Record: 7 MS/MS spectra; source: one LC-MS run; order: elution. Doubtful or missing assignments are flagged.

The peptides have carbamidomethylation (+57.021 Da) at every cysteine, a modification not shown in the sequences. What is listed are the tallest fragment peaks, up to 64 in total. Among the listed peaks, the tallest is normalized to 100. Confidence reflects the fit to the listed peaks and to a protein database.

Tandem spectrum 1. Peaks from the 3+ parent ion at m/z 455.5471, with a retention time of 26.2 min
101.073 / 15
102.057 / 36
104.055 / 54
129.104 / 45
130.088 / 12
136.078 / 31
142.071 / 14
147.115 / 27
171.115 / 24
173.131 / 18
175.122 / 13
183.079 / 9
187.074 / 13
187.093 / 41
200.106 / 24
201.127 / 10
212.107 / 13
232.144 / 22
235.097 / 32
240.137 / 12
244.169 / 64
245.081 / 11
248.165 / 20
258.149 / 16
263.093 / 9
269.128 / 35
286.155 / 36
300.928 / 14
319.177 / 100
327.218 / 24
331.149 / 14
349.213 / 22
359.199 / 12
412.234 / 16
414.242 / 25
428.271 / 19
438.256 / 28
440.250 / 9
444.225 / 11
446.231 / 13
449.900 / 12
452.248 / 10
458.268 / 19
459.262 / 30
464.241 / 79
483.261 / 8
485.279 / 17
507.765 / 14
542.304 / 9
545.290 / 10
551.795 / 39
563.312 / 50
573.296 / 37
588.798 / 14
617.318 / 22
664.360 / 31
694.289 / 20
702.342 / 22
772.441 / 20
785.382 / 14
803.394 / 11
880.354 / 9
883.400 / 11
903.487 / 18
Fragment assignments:
  102.057 E immonium
  136.078 Y immonium
  175.122 y1
  232.144 y2
  319.177 y3
  414.242 b4
  485.279 b5
  542.304 b6
  694.289 y6
  880.354 y8
  883.400 b9
Putative IDs:
#1 KADVAGED(-18.01)DYSGR, low
#2 KADVAGEDD(-18.01)YSGR, low
Localization is not certain.

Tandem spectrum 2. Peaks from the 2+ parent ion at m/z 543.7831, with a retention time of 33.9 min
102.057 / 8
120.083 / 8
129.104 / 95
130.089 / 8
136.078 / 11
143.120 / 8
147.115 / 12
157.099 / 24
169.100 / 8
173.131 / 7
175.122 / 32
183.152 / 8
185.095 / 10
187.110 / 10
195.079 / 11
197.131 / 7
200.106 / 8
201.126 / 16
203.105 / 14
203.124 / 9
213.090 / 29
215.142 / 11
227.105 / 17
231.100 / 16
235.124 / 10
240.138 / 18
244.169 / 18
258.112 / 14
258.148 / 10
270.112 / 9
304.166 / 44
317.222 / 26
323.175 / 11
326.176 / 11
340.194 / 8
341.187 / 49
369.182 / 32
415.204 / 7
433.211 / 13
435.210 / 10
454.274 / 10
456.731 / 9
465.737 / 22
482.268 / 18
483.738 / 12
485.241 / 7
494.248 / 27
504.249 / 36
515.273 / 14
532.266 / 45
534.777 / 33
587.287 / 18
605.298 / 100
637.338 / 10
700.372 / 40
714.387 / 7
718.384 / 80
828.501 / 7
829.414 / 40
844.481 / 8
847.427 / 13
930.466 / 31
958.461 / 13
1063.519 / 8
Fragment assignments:
  102.057 E immonium
  129.104 a2
  157.099 b2
  173.131 internal VT-CO
  175.122 y1
  185.095 internal TE(-18.01)-CO
  195.079 internal TE(-18.01)-H2O
  197.131 internal LT-H2O
  201.126 internal VT
  213.090 internal TE(-18.01)
  215.142 internal LT
  240.138 b3-H2O
  258.148 b3
  304.166 y2
  326.176 internal TE(-18.01)L
  341.187 a4
  369.182 b4
  415.204 y3-H2O
  433.211 y3
  454.274 a5
  456.731 y8-H2O^2
  465.737 y8^2
  482.268 b5
  504.249 y4
  515.273 y9^2
  534.777 parent-H2O^2
  587.287 y5-H2O
  605.298 y5
  700.372 y6-H2O
  718.384 y6
  829.414 y7
  930.466 y8
Putative IDs:
#1 GVTE(-18.01)LTAEER, low
#2 GVT(-18.01)ELTAEER, very low
#3 GVTELT(-18.01)AEER, very low
Localization is not certain.

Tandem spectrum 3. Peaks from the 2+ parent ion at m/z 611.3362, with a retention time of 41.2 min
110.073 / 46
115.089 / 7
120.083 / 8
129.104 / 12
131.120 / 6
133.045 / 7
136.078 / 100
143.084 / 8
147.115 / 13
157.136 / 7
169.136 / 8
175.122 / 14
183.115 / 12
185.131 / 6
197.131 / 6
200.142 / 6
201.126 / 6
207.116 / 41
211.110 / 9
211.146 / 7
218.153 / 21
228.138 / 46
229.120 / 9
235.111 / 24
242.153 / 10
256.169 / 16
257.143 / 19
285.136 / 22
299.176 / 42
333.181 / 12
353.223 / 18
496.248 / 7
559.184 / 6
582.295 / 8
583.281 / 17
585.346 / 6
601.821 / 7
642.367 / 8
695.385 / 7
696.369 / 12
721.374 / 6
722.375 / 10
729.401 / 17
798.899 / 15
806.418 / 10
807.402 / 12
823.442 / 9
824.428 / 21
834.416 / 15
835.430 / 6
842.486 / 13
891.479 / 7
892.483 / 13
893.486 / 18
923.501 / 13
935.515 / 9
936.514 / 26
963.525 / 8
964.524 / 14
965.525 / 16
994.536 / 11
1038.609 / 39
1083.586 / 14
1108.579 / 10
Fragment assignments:
  129.104 y1-H2O
  136.078 Y immonium
  147.115 y1
  200.142 a2
  201.126 y2-NH3
  211.110 b2-NH3
  218.153 y2
  228.138 b2
  299.176 b3
  333.181 y3
  496.248 y4
  583.281 y5
  696.369 y6
  806.418 y7-H2O
  807.402 y7-NH3
  824.428 y7
  923.501 y8
  994.536 y9
  1108.579 y10
Putative IDs:
#1 LNAVQLSYN(+0.98)AK, very high

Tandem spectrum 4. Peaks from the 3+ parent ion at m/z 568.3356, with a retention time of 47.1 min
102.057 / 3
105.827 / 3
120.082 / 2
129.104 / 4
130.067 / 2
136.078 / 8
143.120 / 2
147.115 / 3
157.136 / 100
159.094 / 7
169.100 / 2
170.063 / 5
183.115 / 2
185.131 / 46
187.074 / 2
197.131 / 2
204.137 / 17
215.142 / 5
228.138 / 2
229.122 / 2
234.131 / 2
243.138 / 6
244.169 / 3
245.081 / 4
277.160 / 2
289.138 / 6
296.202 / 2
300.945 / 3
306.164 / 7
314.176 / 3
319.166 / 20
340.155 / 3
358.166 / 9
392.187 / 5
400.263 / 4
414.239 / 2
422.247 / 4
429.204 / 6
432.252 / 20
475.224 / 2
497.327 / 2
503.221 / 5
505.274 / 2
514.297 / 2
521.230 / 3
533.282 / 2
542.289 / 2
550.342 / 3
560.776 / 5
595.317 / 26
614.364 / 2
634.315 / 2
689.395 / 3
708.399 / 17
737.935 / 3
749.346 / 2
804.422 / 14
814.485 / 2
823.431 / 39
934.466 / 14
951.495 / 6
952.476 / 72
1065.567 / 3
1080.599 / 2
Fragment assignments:
  102.057 E immonium
  228.138 b2
  614.364 y6
  689.395 y13^2
  737.935 y14^2
  814.485 y8
  1080.599 y10
Putative IDs:
#1 INPVVVHETVASALPR with an M+1 precursor, very low

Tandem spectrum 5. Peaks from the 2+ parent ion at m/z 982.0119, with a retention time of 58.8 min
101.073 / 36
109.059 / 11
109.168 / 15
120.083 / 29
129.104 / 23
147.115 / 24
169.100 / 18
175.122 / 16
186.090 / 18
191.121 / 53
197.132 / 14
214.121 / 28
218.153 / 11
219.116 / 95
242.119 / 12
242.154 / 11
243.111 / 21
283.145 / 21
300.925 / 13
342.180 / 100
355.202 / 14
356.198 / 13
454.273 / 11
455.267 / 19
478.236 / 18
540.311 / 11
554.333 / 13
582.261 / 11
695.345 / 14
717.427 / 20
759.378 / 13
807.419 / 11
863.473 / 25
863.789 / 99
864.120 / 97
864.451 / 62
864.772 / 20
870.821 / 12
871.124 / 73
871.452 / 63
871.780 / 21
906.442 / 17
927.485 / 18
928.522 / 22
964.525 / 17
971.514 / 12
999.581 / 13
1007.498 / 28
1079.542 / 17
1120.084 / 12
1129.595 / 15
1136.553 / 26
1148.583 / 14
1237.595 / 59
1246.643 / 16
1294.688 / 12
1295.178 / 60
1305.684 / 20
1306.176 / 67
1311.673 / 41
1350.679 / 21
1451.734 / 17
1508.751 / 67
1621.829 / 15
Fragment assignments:
  101.073 Q immonium
  120.083 F immonium
  129.104 y1-H2O
  147.115 y1
  214.121 b2
  218.153 y2
  342.180 b3
  356.198 internal NQI
  455.267 b4
  478.236 y4
  759.378 y7
  906.442 y8
  1007.498 y9
  1136.553 y10
  1237.595 y11
  1350.679 y12
  1451.734 y13
  1508.751 y14
  1621.829 y15
Putative IDs:
#1 VNQIGTLTETFD(-18.01)AIEMAK, high

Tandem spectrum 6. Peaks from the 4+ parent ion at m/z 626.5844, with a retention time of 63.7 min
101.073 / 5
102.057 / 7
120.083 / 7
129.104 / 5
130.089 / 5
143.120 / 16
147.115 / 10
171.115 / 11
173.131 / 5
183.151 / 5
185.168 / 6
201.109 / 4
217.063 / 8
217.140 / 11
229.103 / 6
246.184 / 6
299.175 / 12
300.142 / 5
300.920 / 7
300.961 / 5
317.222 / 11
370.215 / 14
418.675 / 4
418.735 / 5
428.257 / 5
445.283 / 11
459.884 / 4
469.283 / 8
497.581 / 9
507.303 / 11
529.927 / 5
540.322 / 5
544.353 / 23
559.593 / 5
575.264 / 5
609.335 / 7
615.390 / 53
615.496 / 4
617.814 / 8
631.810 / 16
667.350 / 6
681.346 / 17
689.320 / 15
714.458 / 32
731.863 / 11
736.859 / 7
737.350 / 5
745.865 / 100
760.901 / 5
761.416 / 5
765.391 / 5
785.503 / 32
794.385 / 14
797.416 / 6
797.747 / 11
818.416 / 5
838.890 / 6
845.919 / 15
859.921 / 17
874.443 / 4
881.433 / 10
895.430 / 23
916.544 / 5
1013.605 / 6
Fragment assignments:
  101.073 Q immonium
  102.057 E immonium
  129.104 y1-H2O
  130.089 y1-NH3
  147.115 y1
  183.151 a2
  246.184 y2
  299.175 internal AVQ
  300.142 internal PMA
  317.222 y3
  370.215 internal AVQA
  428.257 y4-NH3
  445.283 y4
  507.303 y10^2
  544.353 y5
  609.335 b6-H2O
  615.390 y6
  631.810 y12-NH3^2
  714.458 y7
  760.901 y15^2
  785.503 y8
  818.416 y16^2
  916.544 y9
  1013.605 y10
Putative IDs:
#1 LPESLSLQDGALVEPMAVAVQAVK with a calcium ion in place of two protons (+37.947 Da); the site is not settled, high

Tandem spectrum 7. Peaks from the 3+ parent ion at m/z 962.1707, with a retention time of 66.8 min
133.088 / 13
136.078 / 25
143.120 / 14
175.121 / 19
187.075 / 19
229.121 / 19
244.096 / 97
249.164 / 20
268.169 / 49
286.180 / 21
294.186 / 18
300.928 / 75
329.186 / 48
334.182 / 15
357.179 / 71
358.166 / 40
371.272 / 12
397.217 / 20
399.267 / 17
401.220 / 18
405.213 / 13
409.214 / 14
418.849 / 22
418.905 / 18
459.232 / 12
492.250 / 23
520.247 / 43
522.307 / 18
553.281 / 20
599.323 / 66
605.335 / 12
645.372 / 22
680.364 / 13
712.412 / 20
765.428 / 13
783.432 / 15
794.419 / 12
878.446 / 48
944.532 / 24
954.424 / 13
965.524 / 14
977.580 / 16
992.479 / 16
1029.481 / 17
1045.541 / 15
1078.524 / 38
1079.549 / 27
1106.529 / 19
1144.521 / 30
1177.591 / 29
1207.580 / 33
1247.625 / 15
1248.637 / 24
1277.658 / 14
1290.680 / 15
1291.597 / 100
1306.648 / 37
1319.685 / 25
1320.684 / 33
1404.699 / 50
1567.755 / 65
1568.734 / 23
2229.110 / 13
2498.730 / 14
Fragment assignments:
  136.078 Y immonium
  175.121 y1
  268.169 b3-H2O
  286.180 b3
  371.272 a4
  399.267 b4
  553.281 y4
  645.372 b6-H2O
  794.419 b7
  878.446 y7
  992.479 y8
  1106.529 y9
  1207.580 y10
  1306.648 y11
Putative IDs:
#1 ATLLTYMPLADVSTVVTNNPIDNTYR with an M+2 precursor, high

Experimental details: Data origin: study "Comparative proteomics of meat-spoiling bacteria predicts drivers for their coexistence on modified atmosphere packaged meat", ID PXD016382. Conditions of this sample: material: bacterial cells; medium: meat simulation medium; time: exponential growth phase. Proteolysis was carried out with trypsin. Mass spectrometer: Q Exactive HF-X. Fragmentation method: HCD.